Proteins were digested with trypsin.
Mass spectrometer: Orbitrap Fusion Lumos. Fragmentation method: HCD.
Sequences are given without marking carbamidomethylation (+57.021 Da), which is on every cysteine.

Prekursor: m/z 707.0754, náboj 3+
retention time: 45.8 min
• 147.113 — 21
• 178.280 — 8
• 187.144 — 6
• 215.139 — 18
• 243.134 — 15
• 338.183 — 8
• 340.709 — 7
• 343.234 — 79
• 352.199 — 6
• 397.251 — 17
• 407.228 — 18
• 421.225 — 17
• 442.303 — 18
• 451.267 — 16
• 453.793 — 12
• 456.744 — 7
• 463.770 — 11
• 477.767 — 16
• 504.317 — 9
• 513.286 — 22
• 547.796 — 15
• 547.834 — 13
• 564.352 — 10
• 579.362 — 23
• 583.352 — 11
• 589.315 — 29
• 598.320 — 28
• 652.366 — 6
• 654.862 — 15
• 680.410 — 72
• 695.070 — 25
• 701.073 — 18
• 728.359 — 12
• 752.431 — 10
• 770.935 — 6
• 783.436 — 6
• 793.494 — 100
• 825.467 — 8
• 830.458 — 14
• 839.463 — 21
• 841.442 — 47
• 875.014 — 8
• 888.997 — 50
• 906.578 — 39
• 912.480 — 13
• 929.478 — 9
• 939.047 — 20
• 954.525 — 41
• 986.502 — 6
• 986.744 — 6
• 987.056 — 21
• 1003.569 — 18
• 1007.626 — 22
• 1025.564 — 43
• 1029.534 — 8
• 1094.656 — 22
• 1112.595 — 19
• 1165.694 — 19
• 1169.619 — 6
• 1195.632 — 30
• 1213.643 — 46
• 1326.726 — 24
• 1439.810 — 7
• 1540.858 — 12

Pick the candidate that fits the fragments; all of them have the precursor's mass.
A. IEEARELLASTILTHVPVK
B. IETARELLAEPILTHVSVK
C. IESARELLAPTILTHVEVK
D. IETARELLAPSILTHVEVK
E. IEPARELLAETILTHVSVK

The answer is A. How many b and y ions match? 35 for A, 7 for B, 6 for C, 8 for D and 5 for E.

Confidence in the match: high
Fragment annotation:
* 147.11 = y1
* 215.14 = a2
* 243.13 = b2
* 338.18 = int. THV
* 340.71 = y6++
* 343.23 = y3
* 352.20 = int. LTH
* 397.25 = y7++
* 421.23 = b7++
* 442.30 = y4
* 451.27 = int. LTHV
* 453.79 = y8++
* 477.77 = b8++
* 504.32 = y9++
* 513.29 = b9++
* 547.80 = b10-H2O++
* 547.83 = y10++
* 579.36 = y5
* 583.35 = y11++
* 598.32 = b11-H2O++
* 654.86 = b12-H2O++
* 680.41 = y6
* 701.07 = p-H2O+++
* 728.36 = b6
* 770.94 = b14++
* 793.49 = y7
* 830.46 = b15-H2O++
* 839.46 = b15++
* 841.44 = b7
* 889.00 = b16++
* 906.58 = y8
* 939.05 = y17++
* 954.53 = b8
* 987.06 = b18++
* 1003.57 = y18++
* 1007.63 = y9
* 1025.56 = b9
* 1094.66 = y10
* 1112.60 = b10
* 1165.69 = y11
* 1195.63 = b11-H2O
* 1213.64 = b11
* 1326.73 = b12
* 1439.81 = b13
* 1540.86 = b14